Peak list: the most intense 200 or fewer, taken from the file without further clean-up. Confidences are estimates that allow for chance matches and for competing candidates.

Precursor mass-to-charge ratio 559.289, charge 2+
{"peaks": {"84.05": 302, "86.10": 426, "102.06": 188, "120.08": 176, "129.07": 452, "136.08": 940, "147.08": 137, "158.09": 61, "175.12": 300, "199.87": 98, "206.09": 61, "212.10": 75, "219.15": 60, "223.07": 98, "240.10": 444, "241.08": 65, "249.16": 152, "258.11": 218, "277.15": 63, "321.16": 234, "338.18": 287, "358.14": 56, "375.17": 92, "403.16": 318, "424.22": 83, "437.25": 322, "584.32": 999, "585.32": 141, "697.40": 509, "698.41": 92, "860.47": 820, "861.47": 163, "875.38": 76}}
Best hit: EQYLFVYR
Confidence: confident, 99%
Elemental formula: C54H76N12O14; Monoisotopic mass: 1116.5604 Da; Intensity explained: 86%; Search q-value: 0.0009; Protein's organism: Rattus norvegicus; Stretches of unproven order: E1-Q2
What each peak is: 175.12 = y1; 338.18 = y2; 437.25 = y3; 584.32 = y4; 697.40 = y5; 860.47 = y6; 258.11 = b2; 158.09 = y1-17; 321.16 = y2-17; 240.10 = b2-18; 241.08 = b2-17; 403.16 = b3-18; 102.06 = a1; 249.16 = YL-28 internal; 277.15 = YL internal; 424.22 = YLF internal; 84.05 = E-18 immonium; 86.10 = L/I immonium; 120.08 = F immonium; 136.08 = Y immonium; 585.32 = y4 iso1; 698.41 = y5 iso1; 861.47 = y6 iso1

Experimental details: The sample analysed here came from Rattus norvegicus. Recorded for this sample: method: nanoLC-MS/MS, data-dependent acquisition, label-free. Digestion of the proteins employed trypsin.